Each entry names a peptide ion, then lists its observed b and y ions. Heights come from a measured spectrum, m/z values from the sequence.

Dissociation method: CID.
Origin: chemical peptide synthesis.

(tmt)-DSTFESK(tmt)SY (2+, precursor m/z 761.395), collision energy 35
345.197   50 (b1)
432.229   19 (b2)
533.277   25 (b3)
589.301   1 (y8^2)
626.371   21 (y3)
627.343   54 (b7^2)
670.859   42 (b8^2)
680.345   100 (b4)
713.403   83 (y4)
809.388   69 (b5)
842.446   32 (y5)
896.420   14 (b6)
989.514   35 (y6)
1090.562   23 (y7)
1177.594   58 (y8)

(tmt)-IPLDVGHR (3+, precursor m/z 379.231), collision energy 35
156.593   9 (y2^2)
175.119   7 (y1)
185.103   10 (y3^2)
234.638   97 (y4^2)
292.151   27 (y5^2)
312.178   17 (y2)
343.254   58 (b1)
348.693   2 (y6^2)
369.199   100 (y3)
440.307   2 (b2)
468.268   37 (y4)
481.287   7 (b7^2)
553.391   24 (b3)
583.295   34 (y5)
668.418   91 (b4)
696.379   1 (y6)
767.486   3 (b5)
824.508   3 (b6)

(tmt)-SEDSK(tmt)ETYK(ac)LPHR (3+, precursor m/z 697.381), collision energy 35
261.661   1 (y4^2)
317.202   2 (b1)
409.231   9 (y3)
428.245   1 (y6^2)
446.245   6 (b2)
503.284   5 (b5^2)
522.315   4 (y4)
543.291   3 (y8^2)
561.272   46 (b3)
567.806   11 (b6^2)
618.330   8 (b7^2)
648.304   4 (b4)
699.861   1 (b8^2)
721.919   2 (y9^2)
765.435   100 (y10^2)
784.914   43 (b9^2)
822.949   11 (y11^2)
841.456   43 (b10^2)
855.484   5 (y6)
887.470   5 (y12^2)
889.982   4 (b11^2)
956.531   10 (y7)
958.512   35 (b12^2)
1085.574   3 (y8)
1235.652   3 (b7)
1681.905   2 (b10)

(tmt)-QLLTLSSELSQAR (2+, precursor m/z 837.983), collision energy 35
246.156   1 (y2)
358.229   64 (b1)
374.215   3 (y3)
461.247   10 (y4)
471.313   67 (b2)
574.331   45 (y5)
584.397   67 (b3)
602.830   2 (y11^2)
685.445   44 (b4)
703.373   9 (y6)
790.405   27 (y7)
798.529   30 (b5)
877.437   59 (y8)
885.561   22 (b6)
972.593   7 (b7)
990.521   42 (y9)
1091.569   100 (y10)
1101.635   34 (b8)
1204.653   69 (y11)
1214.719   22 (b9)
1301.751   8 (b10)
1317.737   63 (y12)
1429.810   5 (b11)
1500.847   11 (b12)

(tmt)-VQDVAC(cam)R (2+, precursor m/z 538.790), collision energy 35
175.119   6 (y1)
329.239   11 (b1)
335.150   2 (y2)
406.187   4 (y3)
457.297   7 (b2)
505.255   96 (y4)
572.324   100 (b3)
620.282   6 (y5)
671.393   17 (b4)
742.430   23 (b5)
748.341   15 (y6)
902.460   10 (b6)

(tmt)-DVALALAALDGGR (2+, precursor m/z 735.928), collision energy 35
289.162   100 (y3)
345.197   48 (b1)
404.189   5 (y4)
444.266   33 (b2)
514.298   3 (y11^2)
515.303   46 (b3)
517.273   6 (y5)
588.310   19 (y6)
628.387   52 (b4)
659.347   30 (y7)
699.424   70 (b5)
772.431   28 (y8)
812.508   48 (b6)
843.468   47 (y9)
883.545   44 (b7)
954.582   38 (b8)
956.552   34 (y10)
1027.589   52 (y11)
1067.666   12 (b9)
1126.658   34 (y12)
1182.693   95 (b10)
1239.715   2 (b11)
1296.736   4 (b12)

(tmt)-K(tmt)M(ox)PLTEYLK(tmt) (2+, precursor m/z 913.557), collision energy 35
376.276   55 (y1)
489.360   27 (y2)
587.428   77 (b1)
652.423   77 (y3)
669.381   9 (b7^2)
725.923   14 (b8^2)
734.464   45 (b2)
781.466   18 (y4)
831.516   9 (b3)
944.600   18 (b4)
1045.648   9 (b5)
1092.650   100 (y7)
1174.691   59 (b6)
1239.686   50 (y8)
1337.754   32 (b7)
1450.838   59 (b8)

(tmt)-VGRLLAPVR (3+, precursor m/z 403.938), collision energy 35
175.119   27 (y1)
186.124   3 (y3^2)
221.642   1 (y4^2)
271.684   41 (b3^2)
274.187   1 (y2)
328.226   5 (b4^2)
329.239   5 (b1)
371.240   28 (y3)
384.768   12 (b5^2)
386.260   8 (b2)
412.777   3 (y7^2)
420.287   45 (b6^2)
441.288   5 (y8^2)
442.277   25 (y4)
468.813   32 (b7^2)
518.347   100 (b8^2)
542.361   1 (b3)
555.361   17 (y5)
668.445   12 (y6)
839.566   1 (b6)
881.568   1 (y8)